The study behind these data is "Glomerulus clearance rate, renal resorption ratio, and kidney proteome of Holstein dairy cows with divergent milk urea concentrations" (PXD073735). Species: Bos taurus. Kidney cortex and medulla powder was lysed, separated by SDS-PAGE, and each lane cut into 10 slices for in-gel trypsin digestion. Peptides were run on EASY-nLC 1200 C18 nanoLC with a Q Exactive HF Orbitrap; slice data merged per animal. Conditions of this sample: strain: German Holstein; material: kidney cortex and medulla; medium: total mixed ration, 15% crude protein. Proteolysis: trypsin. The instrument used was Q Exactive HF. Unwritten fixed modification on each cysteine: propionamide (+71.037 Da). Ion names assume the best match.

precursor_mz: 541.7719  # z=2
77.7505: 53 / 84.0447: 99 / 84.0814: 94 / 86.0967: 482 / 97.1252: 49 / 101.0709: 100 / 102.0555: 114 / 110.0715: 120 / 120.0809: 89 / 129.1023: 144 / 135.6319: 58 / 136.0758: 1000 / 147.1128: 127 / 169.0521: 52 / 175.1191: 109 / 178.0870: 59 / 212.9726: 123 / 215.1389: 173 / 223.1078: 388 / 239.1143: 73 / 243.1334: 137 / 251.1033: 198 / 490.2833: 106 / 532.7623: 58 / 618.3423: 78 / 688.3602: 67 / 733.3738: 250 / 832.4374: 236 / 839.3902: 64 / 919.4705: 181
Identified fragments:
* 147.1128 = y1 +K
* 490.2833 = y4 +ETL
* 618.3423 = y5 +Q
* 733.3738 = y6 +D
* 832.4374 = y7 +V
* 919.4705 = y8 +S
* 251.1033 = b2 +YS
* 129.1023 = y1-H2O
* 223.1078 = a2
* 532.7623 = prec-H2O++
* 215.1389 = int(TL)
* 84.0447 = imm. E-H2O
* 84.0814 = imm. K-NH3
* 86.0967 = imm. L/I
* 101.0709 = imm. Q
* 102.0555 = imm. E
* 136.0758 = imm. Y
Candidate: YSVDQETLK, probability 0.99
Mods: none | Chemical formula: C47H75N11O18 | Precursor mass error: +0.1 ppm | Intensity explained: 78% | Bond coverage: 6 of 8 | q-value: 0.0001 | Protein: Neurolysin, mitochondrial (NLN, A2VDQ5) | Species: Bos taurus | Neutral mass: 1081.529 Da | Order not shown by the fragments: E6-L8